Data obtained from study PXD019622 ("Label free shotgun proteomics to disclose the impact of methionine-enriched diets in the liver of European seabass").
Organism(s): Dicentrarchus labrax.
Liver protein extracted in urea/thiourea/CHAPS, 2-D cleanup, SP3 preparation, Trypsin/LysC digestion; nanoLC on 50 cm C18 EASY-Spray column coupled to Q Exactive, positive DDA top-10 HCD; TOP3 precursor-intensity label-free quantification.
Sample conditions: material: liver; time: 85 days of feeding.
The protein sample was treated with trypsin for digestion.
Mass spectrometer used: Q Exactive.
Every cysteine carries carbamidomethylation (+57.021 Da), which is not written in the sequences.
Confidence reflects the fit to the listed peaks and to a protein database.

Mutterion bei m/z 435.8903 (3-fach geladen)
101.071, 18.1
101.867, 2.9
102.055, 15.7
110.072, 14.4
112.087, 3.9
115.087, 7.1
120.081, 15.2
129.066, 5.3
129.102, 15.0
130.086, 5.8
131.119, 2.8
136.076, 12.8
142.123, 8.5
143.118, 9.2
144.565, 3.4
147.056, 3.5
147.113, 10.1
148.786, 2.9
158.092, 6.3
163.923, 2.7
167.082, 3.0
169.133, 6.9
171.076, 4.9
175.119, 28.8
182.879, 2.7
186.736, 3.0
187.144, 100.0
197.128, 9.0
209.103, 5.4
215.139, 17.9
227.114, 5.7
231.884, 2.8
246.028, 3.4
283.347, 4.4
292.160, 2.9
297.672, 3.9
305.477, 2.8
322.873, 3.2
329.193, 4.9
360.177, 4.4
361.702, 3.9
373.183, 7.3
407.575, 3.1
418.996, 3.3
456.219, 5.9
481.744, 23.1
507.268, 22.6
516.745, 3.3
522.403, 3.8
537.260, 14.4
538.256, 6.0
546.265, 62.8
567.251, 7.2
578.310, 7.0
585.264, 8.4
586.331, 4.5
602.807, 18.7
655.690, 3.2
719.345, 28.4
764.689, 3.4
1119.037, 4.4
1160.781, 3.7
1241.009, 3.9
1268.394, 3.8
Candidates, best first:
1) TLESRPDFNAR, probability 99%
Mods: none
Calculated mass: 1304.6473 Da
Mass error: +1.3 ppm
Intensity explained: 60%
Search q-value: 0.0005
Protein: Plexin b2a, tandem duplicate 1 (LOC127358667, A0A8C4EG40)
Organism: Dicentrarchus labrax
Order not shown by the fragments: S4-R5, P6-D7, F8-A10
Marked peaks: immonium E (102.055), immonium R-NH3 (112.087), immonium F (120.081), y1-NH3 (158.092), y1 (175.119), a2 (187.144), b2-H2O (197.128), b2 (215.139), y6++ (360.177), internal ESR (373.183), internal SRPD (456.219), y8++ (481.744), y4 (507.268), y9-H2O++ (537.260), y9++ (546.265), y10++ (602.807), y6 (719.345)